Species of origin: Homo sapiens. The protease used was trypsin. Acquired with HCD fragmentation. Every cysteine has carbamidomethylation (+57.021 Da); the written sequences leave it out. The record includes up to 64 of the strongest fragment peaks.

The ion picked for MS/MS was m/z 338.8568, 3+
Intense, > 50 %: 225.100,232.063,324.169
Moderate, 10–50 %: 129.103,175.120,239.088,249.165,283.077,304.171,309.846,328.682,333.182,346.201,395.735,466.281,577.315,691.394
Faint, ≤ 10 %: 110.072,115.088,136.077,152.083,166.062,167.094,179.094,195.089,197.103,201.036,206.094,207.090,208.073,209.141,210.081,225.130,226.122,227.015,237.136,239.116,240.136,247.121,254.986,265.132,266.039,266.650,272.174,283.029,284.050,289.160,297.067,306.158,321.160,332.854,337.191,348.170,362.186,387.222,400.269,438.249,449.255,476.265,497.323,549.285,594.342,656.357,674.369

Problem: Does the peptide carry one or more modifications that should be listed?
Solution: Nope.

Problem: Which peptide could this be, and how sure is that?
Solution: SHVPQKYR (firm, 99%)

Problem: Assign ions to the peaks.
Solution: b2 (225.100); b3 (324.169); y3 (466.281); y5²⁺ (346.201); parent-NH3³⁺ (333.182); y7³⁺ (309.846); y1 (175.120); y4-NH3 (577.315); y5 (691.394); y6²⁺ (395.735); y4 (594.342); internal-HV (237.136); Imm-H (110.072); internal-HV-CO (209.141); a2 (197.103); y4-NH3²⁺ (289.160); y6-NH3²⁺ (387.222); b3-H2O (306.158); internal-PQ (226.122); y2-NH3 (321.160); y3-NH3²⁺ (225.130); Imm-Y (136.077); y3-NH3 (449.255); b2-H2O (207.090); y5-NH3 (674.369); parent-H2O³⁺ (332.854); b5 (549.285)